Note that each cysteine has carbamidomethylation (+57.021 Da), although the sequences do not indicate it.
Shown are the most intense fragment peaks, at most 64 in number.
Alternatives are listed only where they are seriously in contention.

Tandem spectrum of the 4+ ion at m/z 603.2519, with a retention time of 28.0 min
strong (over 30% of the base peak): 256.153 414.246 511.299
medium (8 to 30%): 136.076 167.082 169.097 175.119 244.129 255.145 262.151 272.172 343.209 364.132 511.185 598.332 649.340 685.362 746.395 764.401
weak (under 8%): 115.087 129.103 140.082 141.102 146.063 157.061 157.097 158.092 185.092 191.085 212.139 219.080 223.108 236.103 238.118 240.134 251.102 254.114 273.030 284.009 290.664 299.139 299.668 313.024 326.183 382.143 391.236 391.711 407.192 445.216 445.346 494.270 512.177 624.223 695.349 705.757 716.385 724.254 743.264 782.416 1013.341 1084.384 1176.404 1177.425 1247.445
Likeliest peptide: CSRM[Oxidation]SYYCSGSSDAPSSPAAPR (fairly confident, 90%)
PTMs: oxidation on M4
Theoretical neutral mass: 2408.9784 Da
Mass error: +0.0 ppm
Share of listed intensity explained: 70%
Protein's organism: Homo sapiens
Order taken from the database: C1-A14
What each peak is:
immonium Y 136.08
int AP-CO 141.10
int PS-CO 157.10
y1-NH3 158.09
int PS-H2O 167.08
int AP 169.10
y1 175.12
int PS 185.09
int SY-CO 223.11
int PAA 240.13
int SY 251.10
y2-NH3 255.15
y5(2+) 256.15
y2 272.17
y6-H2O(2+) 290.66
y6(2+) 299.67
y3-NH3 326.18
y3 343.21
y8(2+) 391.71
y4 414.25
y5-NH3 494.27
y5 511.30
y6 598.33
y7 685.36
y8-H2O 764.40
y8 782.42

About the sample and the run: The origin of the sample is Homo sapiens. Fragmentation used: HCD.